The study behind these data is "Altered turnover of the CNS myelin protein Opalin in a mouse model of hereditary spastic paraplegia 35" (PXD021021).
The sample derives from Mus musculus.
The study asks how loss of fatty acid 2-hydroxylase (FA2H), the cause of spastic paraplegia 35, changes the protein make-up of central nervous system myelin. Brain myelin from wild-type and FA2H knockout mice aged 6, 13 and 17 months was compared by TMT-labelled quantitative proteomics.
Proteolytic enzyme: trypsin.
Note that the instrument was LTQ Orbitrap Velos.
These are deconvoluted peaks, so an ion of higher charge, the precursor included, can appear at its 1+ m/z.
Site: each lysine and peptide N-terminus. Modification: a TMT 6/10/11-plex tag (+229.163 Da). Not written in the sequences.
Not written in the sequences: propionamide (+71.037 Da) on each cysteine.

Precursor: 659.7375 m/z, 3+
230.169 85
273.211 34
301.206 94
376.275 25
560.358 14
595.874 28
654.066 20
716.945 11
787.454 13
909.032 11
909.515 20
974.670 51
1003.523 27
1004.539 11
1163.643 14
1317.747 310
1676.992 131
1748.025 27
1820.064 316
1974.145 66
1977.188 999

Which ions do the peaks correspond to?
230.17	intact tag
273.21	a_1
301.21	b_1
376.28	y_1
595.87	y_6(2+)
654.07	parent-NH3(3+)
716.95	y_8(2+)
787.45	b_5
974.67	y_4
1003.52	b_7
1676.99	y_10
1977.19	parent

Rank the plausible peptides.
1) APFLETDQLKK	99%

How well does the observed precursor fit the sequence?
Calculated m/z: 659.7378; error: -0.4 ppm.